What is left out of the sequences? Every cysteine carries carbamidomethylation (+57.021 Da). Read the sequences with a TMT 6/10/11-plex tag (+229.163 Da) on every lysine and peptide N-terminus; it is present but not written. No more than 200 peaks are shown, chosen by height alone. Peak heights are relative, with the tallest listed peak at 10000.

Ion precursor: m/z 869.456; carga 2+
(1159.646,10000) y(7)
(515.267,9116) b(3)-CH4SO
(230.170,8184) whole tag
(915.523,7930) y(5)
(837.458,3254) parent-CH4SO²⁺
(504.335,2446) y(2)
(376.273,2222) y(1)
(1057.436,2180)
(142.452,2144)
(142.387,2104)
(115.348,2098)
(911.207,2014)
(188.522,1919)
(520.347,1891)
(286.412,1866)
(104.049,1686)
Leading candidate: SM(+15.99)DPFPWQQK, medium
Neutral mass: 1736.897 Da

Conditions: Species: Homo sapiens. Sample details: material: lysate mix of HEK293, K-562, HepG2 cells and placenta; method: kinobeads pull-down, TMT labelled. The sample was digested using trypsin.